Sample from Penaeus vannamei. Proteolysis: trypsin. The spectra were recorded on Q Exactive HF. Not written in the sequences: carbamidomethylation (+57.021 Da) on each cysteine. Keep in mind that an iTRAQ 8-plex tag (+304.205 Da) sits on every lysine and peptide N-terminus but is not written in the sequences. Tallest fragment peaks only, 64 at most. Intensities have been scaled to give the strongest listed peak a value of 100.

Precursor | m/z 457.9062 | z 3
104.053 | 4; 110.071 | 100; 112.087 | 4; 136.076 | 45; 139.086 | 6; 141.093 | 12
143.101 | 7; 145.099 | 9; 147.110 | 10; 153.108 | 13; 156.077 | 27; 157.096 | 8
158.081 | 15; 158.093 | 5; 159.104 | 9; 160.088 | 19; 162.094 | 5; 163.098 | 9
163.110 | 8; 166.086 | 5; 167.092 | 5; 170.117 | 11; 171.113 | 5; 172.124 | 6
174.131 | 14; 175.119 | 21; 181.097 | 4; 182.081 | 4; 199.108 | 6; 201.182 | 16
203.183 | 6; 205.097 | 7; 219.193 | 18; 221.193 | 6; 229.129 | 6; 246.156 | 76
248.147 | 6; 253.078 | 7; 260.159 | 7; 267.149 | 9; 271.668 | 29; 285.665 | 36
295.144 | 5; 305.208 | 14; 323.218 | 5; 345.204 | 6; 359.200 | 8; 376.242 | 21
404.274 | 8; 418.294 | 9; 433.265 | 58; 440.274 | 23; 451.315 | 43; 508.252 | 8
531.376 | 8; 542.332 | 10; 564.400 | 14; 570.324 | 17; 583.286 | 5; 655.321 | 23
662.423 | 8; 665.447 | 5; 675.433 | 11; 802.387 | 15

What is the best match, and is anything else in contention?
AGHFFFDAR [0.99]

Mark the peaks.
110.071 (immonium H); 112.087 (immonium R-NH3); 158.093 (y1-NH3); 175.119 (y1); 181.097 (y3(2+)); 229.129 (y2-NH3); 246.156 (y2); 267.149 (int(FF-CO)); 285.665 (b3(2+)); 295.144 (int(FF)); 359.200 (b4(2+)); 376.242 (b1); 433.265 (b2); 508.252 (y4); 542.332 (a3); 570.324 (b3); 655.321 (y5); 802.387 (y6)